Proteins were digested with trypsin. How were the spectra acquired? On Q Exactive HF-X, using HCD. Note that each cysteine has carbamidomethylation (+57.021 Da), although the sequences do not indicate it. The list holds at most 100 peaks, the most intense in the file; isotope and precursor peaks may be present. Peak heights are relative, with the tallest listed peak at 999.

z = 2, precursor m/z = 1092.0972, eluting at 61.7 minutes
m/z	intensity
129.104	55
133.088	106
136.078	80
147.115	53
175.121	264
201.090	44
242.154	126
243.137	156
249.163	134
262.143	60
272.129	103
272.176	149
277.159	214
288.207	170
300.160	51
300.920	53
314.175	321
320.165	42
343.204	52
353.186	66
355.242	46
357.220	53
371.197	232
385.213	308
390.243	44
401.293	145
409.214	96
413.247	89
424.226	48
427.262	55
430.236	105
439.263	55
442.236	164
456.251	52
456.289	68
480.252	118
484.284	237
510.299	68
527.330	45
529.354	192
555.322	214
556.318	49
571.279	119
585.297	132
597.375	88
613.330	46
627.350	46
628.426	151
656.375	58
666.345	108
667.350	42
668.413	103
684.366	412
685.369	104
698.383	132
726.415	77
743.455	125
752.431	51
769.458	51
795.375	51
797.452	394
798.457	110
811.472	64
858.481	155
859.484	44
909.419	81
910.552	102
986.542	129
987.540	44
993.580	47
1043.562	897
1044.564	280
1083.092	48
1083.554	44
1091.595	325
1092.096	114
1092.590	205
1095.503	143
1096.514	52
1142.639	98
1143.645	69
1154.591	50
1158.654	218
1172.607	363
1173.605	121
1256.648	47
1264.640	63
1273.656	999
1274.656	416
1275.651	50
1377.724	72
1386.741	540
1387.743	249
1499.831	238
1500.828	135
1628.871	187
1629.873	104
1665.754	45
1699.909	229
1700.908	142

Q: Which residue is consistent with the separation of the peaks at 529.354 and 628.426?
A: They sit 99.072 apart, and that matches valine (V) (residue mass 99.068).

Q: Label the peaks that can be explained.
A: 175.121 [y1]; 288.207 [y2]; 401.293 [y3]; 529.354 [y4]; 628.426 [y5]; 743.455 [y6]; 858.481 [y7]; 986.542 [y8]; 1043.562 [y9]; 1172.607 [y10]; 1273.656 [y11]; 1386.741 [y12]; 1499.831 [y13]; 1628.871 [y14]; 1699.909 [y15]; 243.137 [b2]; 314.175 [b3]; 385.213 [b4]; 484.284 [b5]; 555.322 [b6]; 684.366 [b7]; 797.452 [b8]; 1154.591 [y10-H2O]; 993.580 [b10-H2O]; 357.220 [a4]; 456.289 [a5]; 527.330 [a6]; 656.375 [a7]; 769.458 [a8]; 1083.092 [p-H2O(2+)]; 1092.096 [p(2+)]; 201.090 [int. EA]; 242.154 [int. QI]; 272.129 [int. EAA]; 300.160 [int. VAE]; 355.242 [int. QII]; 371.197 [int. EAAV]; 413.247 [int. VAEL]; 427.262 [int. AELI]; 456.251 [int. DVQI]; 685.369 [b7 iso1]; 798.457 [b8 iso1]; 859.484 [y7 iso1]; 987.540 [y8 iso1]; 1044.564 [y9 iso1]; 1092.590 [p(2+) iso1]; 1173.605 [y10 iso1]; 1274.656 [y11 iso1]; 1275.651 [y11 iso2]; 1387.743 [y12 iso1]; 1500.828 [y13 iso1]; 1629.873 [y14 iso1]; 1700.908 [y15 iso1]

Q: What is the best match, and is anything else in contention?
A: IEAAVAELITEGQDDVQIIR (prob. 0.99)

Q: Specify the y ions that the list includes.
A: y1, y2, y3, y4, y5, y6, y7, y8, y9, y10, y11, y12, y13, y14 and y15.

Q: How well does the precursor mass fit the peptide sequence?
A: Since the calculated m/z is 1092.0813, the error works out to +14.5 ppm.